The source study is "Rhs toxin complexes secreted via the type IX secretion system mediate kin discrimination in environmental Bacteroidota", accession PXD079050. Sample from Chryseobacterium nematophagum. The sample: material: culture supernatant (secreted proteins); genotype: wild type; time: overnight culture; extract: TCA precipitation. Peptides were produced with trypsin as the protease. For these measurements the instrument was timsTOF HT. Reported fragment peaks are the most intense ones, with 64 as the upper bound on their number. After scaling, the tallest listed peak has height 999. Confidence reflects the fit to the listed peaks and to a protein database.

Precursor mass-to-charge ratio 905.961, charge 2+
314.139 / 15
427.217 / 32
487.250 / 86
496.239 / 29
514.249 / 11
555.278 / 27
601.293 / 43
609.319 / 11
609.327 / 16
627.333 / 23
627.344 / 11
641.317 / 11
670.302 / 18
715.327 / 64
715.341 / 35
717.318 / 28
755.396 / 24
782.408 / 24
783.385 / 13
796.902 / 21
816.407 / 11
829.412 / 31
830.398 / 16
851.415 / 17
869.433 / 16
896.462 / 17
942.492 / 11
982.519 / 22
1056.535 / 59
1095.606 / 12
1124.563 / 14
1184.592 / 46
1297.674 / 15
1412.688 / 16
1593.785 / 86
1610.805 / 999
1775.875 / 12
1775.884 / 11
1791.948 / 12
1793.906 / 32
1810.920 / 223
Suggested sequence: SLPTDLQNLIN(+0.98)NPENK (prob. 0.95)
Matched intensity: 84%; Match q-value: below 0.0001; Measured neutral mass: 1809.907 Da; Order not shown by the fragments: S1-L2, P3-T4, P13-K16
Assigned peaks:
487.250 → y4
601.293 → y5 +N
829.412 → y7 +IN(+0.98)
942.492 → y8 +L
1056.535 → y9 +N
1184.592 → y10 +Q
1297.674 → y11 +L
1412.688 → y12 +D
1610.805 → y14 +PT
514.249 → b5
627.333 → b6 +L
755.396 → b7 +Q
869.433 → b8 +N
982.519 → b9 +L
1095.606 → b10 +I
1593.785 → y14-NH3
796.902 → y14-H2O^2
496.239 → b5-H2O
609.327 → b6-H2O
851.415 → b8-H2O
1810.920 → precursor
427.217 → internal-LPTD
555.278 → internal-PTDLQ